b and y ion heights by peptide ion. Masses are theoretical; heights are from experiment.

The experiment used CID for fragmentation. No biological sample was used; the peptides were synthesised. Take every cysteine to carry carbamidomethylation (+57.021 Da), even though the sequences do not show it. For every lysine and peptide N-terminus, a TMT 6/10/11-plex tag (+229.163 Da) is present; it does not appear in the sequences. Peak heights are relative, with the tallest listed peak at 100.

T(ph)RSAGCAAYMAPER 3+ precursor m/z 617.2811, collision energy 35
1378.585,1[b10] 1283.551,4[y12] 1196.519,5[y11] 1125.482,9[y10] 1084.481,2[b8] 1068.460,5[y9] 1013.444,2[b7] 942.407,1[b6]
908.429,19[y8] 838.362,55[b13++] 837.392,48[y7] 782.376,3[b5] 773.841,3[b12++] 766.355,72[y6] 725.354,46[b4] 720.330,29[y13++]
689.796,26[b10++] 654.317,4[b3] 642.279,6[y12++] 624.276,34[b9++] 603.292,60[y5] 598.763,3[y11++] 567.285,5[b2] 563.244,14[y10++]
542.744,100[b8++] 534.734,6[y9++] 507.225,44[b7++] 472.251,79[y4] 454.718,2[y8++] 419.200,2[y7++] 411.184,7[b1] 401.214,24[y3]
391.692,6[b5++] 383.681,3[y6++] 363.181,5[b4++] 327.662,4[b3++] 304.162,2[y2] 302.150,2[y5++] 284.146,5[b2++] 175.119,7[y1]

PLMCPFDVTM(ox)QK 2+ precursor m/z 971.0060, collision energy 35
1614.789,2[y11] 1565.736,7[b11] 1501.705,13[y10] 1437.678,19[b10] 1370.665,23[y9] 1290.642,14[b9] 1210.634,50[y8] 1189.595,18[b8]
1113.581,3[y7] 1090.526,100[b7] 975.499,3[b6] 851.486,53[y5] 828.431,5[b5] 752.417,11[y4] 751.356,2[y10++] 731.378,55[b4]
685.836,4[y9++] 651.370,7[y3] 605.821,3[y8++] 571.348,53[b3] 504.334,11[y2] 440.307,32[b2] 376.276,19[y1]

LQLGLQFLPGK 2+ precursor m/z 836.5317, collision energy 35
1329.809,9[y10] 1296.788,5[b10] 1201.751,11[y9] 1142.714,66[b8] 1088.667,24[y8] 1031.645,8[y7] 1029.629,40[b7] 918.561,11[y6]
882.561,32[b6] 790.502,22[y5] 754.502,20[b5] 643.434,22[y4] 641.418,19[b4] 584.397,15[b3] 544.837,2[y8++] 530.350,100[y3]
471.313,24[b2] 433.297,4[y2] 376.276,19[y1] 343.254,13[b1]

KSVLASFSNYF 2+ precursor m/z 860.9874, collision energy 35
1392.825,3[b9] 1278.782,5[b8] 1191.750,6[b7] 1134.547,1[y10] 1044.682,7[b6] 957.650,16[b5] 948.446,1[y8] 886.613,11[b4]
835.362,1[y7] 778.448,73[b10++] 773.529,10[b3] 764.325,35[y6] 696.916,100[b9++] 677.293,2[y5] 674.460,6[b2] 639.895,18[b8++]
596.379,14[b7++] 587.428,13[b1] 522.845,13[b6++] 479.328,9[b5++] 329.150,2[y2]

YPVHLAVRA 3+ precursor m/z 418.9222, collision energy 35
726.414,3[b4] 666.405,7[y6] 589.355,74[b3] 529.346,71[y5] 505.305,1[b7++] 490.286,2[b2] 455.771,7[b6++] 431.767,2[y8++]
393.234,9[b1] 383.240,2[y7++] 363.710,100[b4++] 345.224,21[y3] 333.706,36[y6++] 246.156,3[y2]